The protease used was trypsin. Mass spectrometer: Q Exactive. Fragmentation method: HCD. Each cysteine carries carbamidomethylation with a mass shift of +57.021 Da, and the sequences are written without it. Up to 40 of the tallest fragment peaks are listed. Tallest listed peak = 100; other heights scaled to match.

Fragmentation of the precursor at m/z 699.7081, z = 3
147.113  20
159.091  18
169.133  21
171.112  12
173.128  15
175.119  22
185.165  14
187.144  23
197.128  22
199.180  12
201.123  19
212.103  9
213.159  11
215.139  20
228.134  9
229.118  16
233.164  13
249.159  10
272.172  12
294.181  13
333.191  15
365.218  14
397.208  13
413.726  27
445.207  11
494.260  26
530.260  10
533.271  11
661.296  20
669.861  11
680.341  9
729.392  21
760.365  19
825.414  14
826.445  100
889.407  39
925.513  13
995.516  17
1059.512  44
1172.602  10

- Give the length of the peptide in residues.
  18 amino acid residues.

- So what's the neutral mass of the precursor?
  2096.102 Da, i.e. (m/z − 1.00728) × 3.

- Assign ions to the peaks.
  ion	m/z
y1	147.113
imm(W)	159.091
int. VP-CO	169.133
int. LG	171.112
int. IV-CO	185.165
int. VP	197.128
int. VE-CO	201.123
int. IV	213.159
int. VE	229.118
int. VPP	294.181
y2	333.191
int. PPVA	365.218
int. PVAE	397.208
y7 2+	413.726
b7 2+	445.207
int. PPVAE	494.260
b9 2+	530.260
y4	533.271
b5	661.296
int. PPVAEW	680.341
y6	729.392
b6	760.365
b7-CH4SO	825.414
y7	826.445
b7	889.407
y8	925.513
b9-CH4SO	995.516
b9	1059.512
b10	1172.602

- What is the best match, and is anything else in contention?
  M(+15.99)RDEIVELGIVPPVAEWK, high

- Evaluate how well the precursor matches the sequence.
  The m/z calculates to 699.7065, so the error is +2.3 ppm.

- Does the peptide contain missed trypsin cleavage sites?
  Cleavage was missed after R2, for a total of 1.